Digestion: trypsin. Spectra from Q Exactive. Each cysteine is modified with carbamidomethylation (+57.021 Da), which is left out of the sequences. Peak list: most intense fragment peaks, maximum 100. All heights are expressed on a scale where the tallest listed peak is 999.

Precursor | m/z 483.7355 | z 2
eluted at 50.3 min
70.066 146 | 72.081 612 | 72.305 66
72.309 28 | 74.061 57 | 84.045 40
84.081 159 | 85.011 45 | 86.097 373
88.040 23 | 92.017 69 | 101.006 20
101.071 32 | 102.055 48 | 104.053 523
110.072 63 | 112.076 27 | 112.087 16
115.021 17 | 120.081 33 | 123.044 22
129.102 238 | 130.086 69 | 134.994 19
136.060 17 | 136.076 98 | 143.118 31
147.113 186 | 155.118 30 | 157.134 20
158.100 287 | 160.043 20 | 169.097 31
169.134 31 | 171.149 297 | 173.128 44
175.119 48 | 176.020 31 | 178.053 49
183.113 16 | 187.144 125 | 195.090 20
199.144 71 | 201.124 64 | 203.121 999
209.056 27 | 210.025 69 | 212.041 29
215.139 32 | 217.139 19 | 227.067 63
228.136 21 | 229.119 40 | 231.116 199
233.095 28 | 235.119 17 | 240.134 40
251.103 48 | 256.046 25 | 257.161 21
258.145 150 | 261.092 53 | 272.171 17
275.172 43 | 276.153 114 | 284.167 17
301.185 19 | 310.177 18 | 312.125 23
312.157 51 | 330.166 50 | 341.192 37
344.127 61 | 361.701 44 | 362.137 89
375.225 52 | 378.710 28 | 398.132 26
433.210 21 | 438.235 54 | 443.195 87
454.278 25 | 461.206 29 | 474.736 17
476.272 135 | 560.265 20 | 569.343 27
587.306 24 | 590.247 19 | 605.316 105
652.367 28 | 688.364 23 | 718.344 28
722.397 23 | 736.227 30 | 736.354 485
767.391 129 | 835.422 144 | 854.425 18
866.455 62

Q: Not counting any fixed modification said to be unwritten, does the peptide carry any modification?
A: No, none.

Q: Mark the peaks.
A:
  147.113 y1
  276.153 y2
  375.225 y3
  476.272 y4
  605.316 y5
  736.354 y6
  835.422 y7
  231.116 b2
  129.102 y1-H2O
  130.086 y1-NH3
  258.145 y2-H2O
  587.306 y5-H2O
  718.344 y6-H2O
  203.121 a2
  173.128 TV-CO internal
  183.113 TV-H2O internal
  201.124 TV internal
  229.119 VE internal
  233.095 ME-CO internal
  261.092 ME internal
  312.157 ETV-H2O internal
  330.166 ETV internal
  344.127 MET-H2O internal
  362.137 MET internal
  461.206 VMET internal
  72.081 immonium V
  74.061 immonium T
  84.045 immonium E-H2O
  84.081 immonium K-NH3
  102.055 immonium E
  104.053 immonium M

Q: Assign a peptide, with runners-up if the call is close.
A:
- MVMETVEK | 99%